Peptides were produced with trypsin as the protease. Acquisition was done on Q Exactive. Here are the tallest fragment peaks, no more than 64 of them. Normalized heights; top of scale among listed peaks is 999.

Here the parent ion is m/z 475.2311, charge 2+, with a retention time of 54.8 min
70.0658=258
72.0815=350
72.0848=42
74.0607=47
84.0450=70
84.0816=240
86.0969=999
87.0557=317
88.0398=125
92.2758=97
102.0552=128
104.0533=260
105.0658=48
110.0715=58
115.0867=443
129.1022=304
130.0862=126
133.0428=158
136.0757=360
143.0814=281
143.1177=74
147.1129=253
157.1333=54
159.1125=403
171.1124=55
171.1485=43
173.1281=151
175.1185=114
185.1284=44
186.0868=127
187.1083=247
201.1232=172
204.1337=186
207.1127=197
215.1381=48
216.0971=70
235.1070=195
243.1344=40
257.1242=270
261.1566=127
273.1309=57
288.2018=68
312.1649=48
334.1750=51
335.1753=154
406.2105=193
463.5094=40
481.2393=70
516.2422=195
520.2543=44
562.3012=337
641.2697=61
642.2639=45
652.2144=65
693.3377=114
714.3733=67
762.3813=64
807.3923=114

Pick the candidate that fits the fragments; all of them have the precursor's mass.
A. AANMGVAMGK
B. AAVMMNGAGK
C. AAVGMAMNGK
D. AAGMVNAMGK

Best fit: A
Per candidate, the matched b and y ions number 9 for A, 4 for B, 5 for C and 7 for D.

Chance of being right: 0.99
Peak labels:
115.0867  a2+
72.0815  imm V
562.3012  y6+
87.0557  imm N
129.1022  y1-H2O+
143.0814  b2+
257.1242  b3+
104.0533  imm M
147.1129  y1+
187.1083  y2-NH3+
84.0816  imm K-NH3
406.2105  y4+
204.1337  y2+
335.1753  y3+
130.0862  y1-NH3+
693.3377  y7+
807.3923  y8+